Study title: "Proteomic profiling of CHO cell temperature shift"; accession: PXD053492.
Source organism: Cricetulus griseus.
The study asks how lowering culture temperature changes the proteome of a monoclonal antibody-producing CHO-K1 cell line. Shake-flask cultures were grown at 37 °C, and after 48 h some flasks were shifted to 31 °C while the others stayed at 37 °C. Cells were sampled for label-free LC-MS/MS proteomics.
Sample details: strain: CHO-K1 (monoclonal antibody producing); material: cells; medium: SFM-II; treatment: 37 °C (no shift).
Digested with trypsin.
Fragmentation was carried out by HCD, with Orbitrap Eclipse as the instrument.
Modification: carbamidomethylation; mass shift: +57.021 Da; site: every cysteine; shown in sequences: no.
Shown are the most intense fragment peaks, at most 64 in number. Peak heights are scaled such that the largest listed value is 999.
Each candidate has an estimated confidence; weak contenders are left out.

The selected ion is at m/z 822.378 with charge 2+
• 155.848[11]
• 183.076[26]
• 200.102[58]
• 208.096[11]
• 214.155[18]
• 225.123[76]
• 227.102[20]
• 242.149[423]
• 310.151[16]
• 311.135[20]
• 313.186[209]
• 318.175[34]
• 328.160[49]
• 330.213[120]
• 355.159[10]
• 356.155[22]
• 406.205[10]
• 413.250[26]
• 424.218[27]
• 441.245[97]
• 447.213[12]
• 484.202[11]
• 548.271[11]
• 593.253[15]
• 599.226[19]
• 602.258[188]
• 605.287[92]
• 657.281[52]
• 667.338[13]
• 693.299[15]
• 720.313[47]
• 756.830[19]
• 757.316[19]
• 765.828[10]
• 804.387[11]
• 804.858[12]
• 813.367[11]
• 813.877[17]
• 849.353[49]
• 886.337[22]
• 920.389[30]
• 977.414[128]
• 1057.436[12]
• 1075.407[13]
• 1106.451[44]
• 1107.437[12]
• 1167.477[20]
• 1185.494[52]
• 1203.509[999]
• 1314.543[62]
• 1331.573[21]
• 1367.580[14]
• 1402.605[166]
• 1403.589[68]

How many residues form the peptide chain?
Length: 17 residues.

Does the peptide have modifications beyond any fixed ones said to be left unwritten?
No modification to report.

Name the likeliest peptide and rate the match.
LQAQPEGAEDGTEGGGK (0.99)

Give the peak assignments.
200.102 internal-QA, 214.155 a2, 225.123 b2-NH3, 227.102 internal-PE, 242.149 b2, 313.186 b3, 318.175 y4, 328.160 internal-QAQ, 355.159 internal-QPE, 413.250 a4, 424.218 b4-NH3, 441.245 b4, 447.213 y5, 484.202 internal-PEGAE, 548.271 y6, 593.253 y13-H2O++, 599.226 internal-PEGAED, 602.258 y13++, 605.287 y7, 657.281 y14-H2O++, 667.338 b6, 693.299 y15-NH3++, 720.313 y8, 756.830 y16-H2O++, 757.316 y16-NH3++, 765.828 y16++, 813.367 p-H2O++, 849.353 y9, 920.389 y10, 977.414 y11, 1106.451 y12, 1185.494 y13-H2O, 1203.509 y13, 1314.543 y14-NH3, 1331.573 y14, 1402.605 y15

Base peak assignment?
m/z 1203.509, ion y13, the last 13 residues (PEGAEDGTEGGGK), charge 1+.

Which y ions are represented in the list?
y4, y5, y6, y7, y8, y9, y10, y11, y12, y13, y14, y15 and y16.

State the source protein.
tRNA (cytosine(34)-C(5))-methyltransferase (Nsun2, A0A8C2LF44), residues 10 to 26.